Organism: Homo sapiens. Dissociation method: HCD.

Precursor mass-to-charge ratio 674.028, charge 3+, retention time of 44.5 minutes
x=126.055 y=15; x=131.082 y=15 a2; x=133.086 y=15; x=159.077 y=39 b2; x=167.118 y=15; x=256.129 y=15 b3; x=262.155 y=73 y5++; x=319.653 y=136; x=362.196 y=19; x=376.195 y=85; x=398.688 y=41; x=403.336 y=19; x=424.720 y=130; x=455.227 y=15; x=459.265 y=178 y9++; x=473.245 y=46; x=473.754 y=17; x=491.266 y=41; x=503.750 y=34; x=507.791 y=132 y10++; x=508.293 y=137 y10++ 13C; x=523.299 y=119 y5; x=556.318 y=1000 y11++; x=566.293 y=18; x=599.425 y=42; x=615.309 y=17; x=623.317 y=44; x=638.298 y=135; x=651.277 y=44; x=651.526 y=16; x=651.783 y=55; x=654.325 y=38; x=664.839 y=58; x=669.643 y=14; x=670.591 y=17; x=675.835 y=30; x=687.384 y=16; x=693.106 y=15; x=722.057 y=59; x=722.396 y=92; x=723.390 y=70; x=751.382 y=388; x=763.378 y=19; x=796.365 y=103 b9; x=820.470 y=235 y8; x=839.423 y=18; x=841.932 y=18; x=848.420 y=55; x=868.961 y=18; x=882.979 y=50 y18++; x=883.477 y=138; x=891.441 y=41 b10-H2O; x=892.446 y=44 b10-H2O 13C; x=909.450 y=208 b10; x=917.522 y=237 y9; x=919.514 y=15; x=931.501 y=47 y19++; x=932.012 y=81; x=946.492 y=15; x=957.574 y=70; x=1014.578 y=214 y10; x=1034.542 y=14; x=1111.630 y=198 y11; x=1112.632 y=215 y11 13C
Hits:
  SAPPPAGAM(+15.99)IPPPPSLPGPPR - 90%
Elemental formula: C92H146N24O25S
Calculated monoisotopic mass: 2019.0612 Da
Matched intensity: 59%
Protein: U1 small nuclear ribonucleoprotein C (SNRPC, P09234)
Location: 68-88
Organism: Homo sapiens
Neutral mass: 2019.062 Da
Order not fixed by the main ion series: S1-A2, P4-M9, P14-L16, P17-R21